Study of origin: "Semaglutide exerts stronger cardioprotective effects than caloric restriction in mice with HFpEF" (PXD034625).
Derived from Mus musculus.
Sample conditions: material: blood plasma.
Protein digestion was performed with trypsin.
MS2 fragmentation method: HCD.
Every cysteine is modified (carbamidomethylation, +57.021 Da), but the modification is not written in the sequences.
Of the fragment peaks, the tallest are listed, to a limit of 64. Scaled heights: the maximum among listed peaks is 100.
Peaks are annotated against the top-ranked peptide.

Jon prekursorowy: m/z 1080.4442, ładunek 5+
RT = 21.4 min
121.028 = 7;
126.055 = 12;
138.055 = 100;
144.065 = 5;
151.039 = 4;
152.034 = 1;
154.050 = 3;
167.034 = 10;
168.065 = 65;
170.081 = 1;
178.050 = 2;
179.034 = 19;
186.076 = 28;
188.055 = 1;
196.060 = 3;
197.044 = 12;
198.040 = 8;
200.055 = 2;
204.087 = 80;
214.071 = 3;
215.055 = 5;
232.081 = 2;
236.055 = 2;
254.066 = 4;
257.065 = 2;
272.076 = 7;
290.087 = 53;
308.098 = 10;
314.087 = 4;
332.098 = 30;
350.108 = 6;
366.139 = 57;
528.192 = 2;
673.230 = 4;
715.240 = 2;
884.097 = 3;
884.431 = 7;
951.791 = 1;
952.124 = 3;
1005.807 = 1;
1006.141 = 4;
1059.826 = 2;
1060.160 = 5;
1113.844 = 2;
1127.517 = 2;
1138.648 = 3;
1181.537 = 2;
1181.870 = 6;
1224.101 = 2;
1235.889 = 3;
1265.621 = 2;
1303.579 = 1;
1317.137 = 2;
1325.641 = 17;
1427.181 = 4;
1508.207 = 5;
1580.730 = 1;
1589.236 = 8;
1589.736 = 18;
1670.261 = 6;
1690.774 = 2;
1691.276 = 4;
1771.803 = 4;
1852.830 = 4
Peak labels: nothing assigned
Best match: unassigned